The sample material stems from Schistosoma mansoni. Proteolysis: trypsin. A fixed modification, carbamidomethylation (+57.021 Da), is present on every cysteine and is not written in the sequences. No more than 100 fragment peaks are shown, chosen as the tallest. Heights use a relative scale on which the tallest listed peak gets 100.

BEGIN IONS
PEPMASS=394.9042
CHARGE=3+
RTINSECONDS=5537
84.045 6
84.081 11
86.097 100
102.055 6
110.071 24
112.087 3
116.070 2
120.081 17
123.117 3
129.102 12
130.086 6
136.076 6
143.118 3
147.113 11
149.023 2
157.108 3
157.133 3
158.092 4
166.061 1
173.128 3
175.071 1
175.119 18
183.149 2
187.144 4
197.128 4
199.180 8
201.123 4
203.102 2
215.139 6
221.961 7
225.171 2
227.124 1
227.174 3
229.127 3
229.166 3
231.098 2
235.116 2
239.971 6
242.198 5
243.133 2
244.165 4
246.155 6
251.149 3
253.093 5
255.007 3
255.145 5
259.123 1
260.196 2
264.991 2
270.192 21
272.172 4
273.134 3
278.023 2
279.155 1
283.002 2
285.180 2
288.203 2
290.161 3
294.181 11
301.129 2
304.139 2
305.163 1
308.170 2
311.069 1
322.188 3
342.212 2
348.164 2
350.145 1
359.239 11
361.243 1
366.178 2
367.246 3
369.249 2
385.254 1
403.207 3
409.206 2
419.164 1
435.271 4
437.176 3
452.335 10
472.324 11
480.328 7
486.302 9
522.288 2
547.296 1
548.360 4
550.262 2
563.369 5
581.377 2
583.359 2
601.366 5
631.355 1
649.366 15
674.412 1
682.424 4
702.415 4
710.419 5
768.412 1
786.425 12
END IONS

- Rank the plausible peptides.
  ILGLHYTIPR
Certainty: 99%

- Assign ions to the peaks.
  86.097: imm. L/I, 110.071: imm. H, 112.087: imm. R-NH3, 136.076: imm. Y, 157.108: y1-H2O, 158.092: y1-NH3, 175.119: y1, 199.180: a2, 227.174: b2, 255.145: y2-NH3, 272.172: y2, 308.170: int. GLH, 385.254: y3, 486.302: y4, 631.355: y5-H2O, 649.366: y5, 768.412: y6-H2O, 786.425: y6
Likely also present: RIPITELLAR/3 at m/z 394.58, with 246.155: y2, 270.192: b2, 359.239: y3, 367.246: b3, 472.324: y4, 480.328: b4, 581.377: b5, 601.366: y5, 702.415: y6, 710.419: b6